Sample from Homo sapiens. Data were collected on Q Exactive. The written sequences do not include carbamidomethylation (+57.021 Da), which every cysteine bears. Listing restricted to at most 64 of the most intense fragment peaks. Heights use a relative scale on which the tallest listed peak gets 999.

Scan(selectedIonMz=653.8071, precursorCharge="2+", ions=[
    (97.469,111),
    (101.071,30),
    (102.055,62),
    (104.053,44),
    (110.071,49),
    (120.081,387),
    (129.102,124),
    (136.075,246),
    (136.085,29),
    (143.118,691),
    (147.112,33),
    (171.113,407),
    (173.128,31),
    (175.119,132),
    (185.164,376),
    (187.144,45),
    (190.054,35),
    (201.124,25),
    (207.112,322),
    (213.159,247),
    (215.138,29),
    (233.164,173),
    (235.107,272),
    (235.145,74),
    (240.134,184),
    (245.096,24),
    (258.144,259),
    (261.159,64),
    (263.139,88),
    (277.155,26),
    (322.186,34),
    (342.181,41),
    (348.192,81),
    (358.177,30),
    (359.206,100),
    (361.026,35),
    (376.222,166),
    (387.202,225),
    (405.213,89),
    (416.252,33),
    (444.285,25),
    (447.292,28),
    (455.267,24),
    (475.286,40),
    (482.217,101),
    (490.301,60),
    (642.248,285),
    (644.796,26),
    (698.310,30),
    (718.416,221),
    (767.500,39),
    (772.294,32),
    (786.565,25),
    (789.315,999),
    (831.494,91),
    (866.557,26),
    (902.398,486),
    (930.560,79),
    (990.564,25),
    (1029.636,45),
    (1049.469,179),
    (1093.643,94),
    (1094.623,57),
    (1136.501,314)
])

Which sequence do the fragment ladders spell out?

The precursor at m/z 653.8071 with charge 2+ has a neutral mass of 1305.600 Da.

From a start of water plus a proton (19.018), the y ions read from the C-terminal end:
y1 175.119: +156.101 = R
y2 322.186: +147.067 = F
y3 482.217: +160.031 = C(+57.02)
y4 642.248: +160.031 = C(+57.02)
y5 789.315: +147.067 = F
y6 902.398: +113.083 = L/I
y7 1049.469: +147.071 = F
y8 1136.501: +87.032 = S
What is left from the last y ion to MH+: 170.11 = possibly A + V, or G + L/I

In the b series, reading runs from the N-terminus and begins at a proton (1.007):
b2 171.113: +170.106 = possibly A + V, or G + L/I
b3 258.144: +87.031 = S
b4 405.213: +147.069 = F

These steps get as far as [170.106 Da]SFLFCCFR, leaving the gaps open. L stands for leucine or isoleucine, which have the same mass.

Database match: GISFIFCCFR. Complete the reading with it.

GI accounts for the 170.106 gap (calc. 170.106).
Peptide mass: 1305.600 Da (calculated).

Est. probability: 0.99
Peak assignments: 120.081 is immonium F | 143.118 is a2+ | 171.113 is b2+ | 173.128 is int. IS-CO | 175.119 is y1+ | 201.124 is int. IS | 207.112 is int. SF-CO | 233.164 is int. FI-CO | 235.107 is int. SF | 240.134 is b3-H2O+ | 258.144 is b3+ | 261.159 is int. FI | 322.186 is y2+ | 348.192 is int. ISF | 387.202 is b4-H2O+ | 405.213 is b4+ | 482.217 is y3+ | 642.248 is y4+ | 644.796 is prec-H2O++ | 772.294 is y5-NH3+ | 789.315 is y5+ | 902.398 is y6+ | 1049.469 is y7+ | 1136.501 is y8+